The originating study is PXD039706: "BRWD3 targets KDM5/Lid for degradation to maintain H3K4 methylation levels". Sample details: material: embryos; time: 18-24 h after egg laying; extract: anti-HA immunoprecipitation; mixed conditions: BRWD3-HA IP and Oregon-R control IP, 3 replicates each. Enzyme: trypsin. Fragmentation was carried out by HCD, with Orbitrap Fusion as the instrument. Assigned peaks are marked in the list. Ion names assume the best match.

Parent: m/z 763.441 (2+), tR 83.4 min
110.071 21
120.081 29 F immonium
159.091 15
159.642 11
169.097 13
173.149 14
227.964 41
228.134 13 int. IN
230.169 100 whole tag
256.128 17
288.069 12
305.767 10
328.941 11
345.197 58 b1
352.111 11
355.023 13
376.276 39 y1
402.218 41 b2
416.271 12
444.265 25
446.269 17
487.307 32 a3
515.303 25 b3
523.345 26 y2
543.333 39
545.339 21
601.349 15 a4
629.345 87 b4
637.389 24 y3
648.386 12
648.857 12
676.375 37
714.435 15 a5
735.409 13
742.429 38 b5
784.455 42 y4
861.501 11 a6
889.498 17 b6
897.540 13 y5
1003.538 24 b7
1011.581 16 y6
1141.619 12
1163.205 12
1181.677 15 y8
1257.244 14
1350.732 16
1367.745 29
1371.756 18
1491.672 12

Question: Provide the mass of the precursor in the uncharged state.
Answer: Neutral mass: 1524.867 Da; formula: (m/z − 1.00728) × 2.

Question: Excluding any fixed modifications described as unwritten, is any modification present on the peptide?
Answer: Yes, it carries a TMT 6/10/11-plex tag on the N-terminus and a TMT 6/10/11-plex tag on K9.

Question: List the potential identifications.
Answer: (tmt)-DGINIFNFK(tmt) (secure, 99%)